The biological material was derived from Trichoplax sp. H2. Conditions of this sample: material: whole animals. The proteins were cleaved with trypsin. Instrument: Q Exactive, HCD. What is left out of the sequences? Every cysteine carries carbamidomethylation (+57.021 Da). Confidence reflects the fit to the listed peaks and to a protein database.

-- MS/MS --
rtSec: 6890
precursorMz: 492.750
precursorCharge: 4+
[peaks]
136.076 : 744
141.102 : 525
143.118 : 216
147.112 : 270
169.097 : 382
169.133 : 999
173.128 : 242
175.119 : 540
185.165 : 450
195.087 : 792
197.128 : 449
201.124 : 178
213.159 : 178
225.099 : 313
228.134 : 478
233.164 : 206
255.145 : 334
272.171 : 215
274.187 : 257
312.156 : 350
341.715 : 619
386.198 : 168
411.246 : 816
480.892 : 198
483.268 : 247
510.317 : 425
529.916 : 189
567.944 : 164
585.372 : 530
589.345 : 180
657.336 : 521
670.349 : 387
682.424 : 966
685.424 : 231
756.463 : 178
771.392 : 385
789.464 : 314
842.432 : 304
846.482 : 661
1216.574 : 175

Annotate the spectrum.
mz,ion
175.12,y1 +R
274.19,y2 +V
411.25,y3 +H
510.32,y4 +V
670.35,y5 +C
771.39,y6 +T
386.20,y6(2+)
842.43,y7 +A
1216.57,y11
480.89,y13(3+) +SH
529.92,y14(3+) +F
169.10,b2 +AP
141.10,a2

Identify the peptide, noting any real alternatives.
APVIFSHSSAEATCVHVR
How sure: very high

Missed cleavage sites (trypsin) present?
The peptide contains none.